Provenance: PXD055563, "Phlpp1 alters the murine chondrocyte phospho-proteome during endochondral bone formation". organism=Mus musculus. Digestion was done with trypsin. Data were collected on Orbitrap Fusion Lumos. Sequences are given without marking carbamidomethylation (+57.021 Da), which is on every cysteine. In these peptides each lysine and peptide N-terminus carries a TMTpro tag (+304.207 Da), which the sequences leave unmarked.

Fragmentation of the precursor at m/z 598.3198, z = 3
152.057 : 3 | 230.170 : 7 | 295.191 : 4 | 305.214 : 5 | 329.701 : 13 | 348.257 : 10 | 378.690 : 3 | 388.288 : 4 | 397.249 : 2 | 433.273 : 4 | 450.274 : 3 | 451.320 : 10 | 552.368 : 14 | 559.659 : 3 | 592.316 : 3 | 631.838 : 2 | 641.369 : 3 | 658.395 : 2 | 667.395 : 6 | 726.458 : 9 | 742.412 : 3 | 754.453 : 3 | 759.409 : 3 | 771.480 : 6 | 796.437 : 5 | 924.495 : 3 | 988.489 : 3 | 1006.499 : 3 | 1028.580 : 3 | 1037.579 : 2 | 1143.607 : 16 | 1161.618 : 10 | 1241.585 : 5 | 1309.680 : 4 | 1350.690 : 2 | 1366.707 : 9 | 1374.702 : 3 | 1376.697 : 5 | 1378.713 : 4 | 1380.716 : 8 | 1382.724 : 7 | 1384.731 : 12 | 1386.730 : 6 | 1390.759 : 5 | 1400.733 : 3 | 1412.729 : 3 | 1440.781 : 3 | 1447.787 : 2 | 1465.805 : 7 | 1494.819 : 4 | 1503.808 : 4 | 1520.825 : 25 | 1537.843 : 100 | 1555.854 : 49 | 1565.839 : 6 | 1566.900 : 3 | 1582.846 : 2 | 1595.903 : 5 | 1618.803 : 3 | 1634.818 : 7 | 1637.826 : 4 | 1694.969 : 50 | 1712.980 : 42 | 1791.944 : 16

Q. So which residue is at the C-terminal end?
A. It is lysine (K).

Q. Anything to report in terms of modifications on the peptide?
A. Yes. Mods: phosphorylation on S3.

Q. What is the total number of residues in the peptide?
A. The peptide has 9 residues.

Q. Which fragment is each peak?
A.
451.320 → y1
552.368 → y2
667.395 → y3
796.437 → y4
924.495 → y5
1037.579 → y6
433.273 → b1
295.191 → b2++
378.690 → b3++
1241.585 → b7
658.395 → b3-H3PO4
329.701 → b3-H3PO4++
771.480 → b4-H3PO4
450.274 → b5-H3PO4++
1028.580 → b6-H3PO4
1143.607 → b7-H3PO4
592.316 → parent-H2O+++
305.214 → intact tag

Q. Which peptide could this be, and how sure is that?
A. QRS[Phospho]IQEDTK (high, 99%)